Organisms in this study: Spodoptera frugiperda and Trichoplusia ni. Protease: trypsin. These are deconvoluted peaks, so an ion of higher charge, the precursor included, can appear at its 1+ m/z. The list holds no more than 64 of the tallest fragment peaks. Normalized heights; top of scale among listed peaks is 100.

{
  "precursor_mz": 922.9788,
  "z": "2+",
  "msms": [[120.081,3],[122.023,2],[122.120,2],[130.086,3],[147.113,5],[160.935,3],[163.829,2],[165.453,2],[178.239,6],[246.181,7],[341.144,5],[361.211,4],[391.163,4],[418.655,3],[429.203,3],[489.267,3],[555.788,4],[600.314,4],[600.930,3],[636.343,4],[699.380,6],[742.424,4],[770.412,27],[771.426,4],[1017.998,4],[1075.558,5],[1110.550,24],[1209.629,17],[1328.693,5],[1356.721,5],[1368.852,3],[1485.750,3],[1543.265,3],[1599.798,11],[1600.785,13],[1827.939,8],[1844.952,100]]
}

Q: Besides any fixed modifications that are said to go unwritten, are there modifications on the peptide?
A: No, none.

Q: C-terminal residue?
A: The residue is lysine (K).

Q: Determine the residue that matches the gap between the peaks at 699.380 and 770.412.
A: Peak-to-peak difference 71.032; matches alanine (A), residue mass 71.037.

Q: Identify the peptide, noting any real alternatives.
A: RINSEVAPNEVFQDVK, near certain, 99%

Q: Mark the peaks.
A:
ion	m/z
y1+	147.11
y2+	246.18
y3+	361.21
y4+	489.27
y5+	636.34
y9+	1075.56
b5+	600.31
b6+	699.38
b7+	770.41
b10+	1110.55
b10++	555.79
b11+	1209.63
b12+	1356.72
b14+	1599.80
y1-NH3+	130.09
a7+	742.42
prec+	1844.95
FQD internal	391.16
imm F	120.08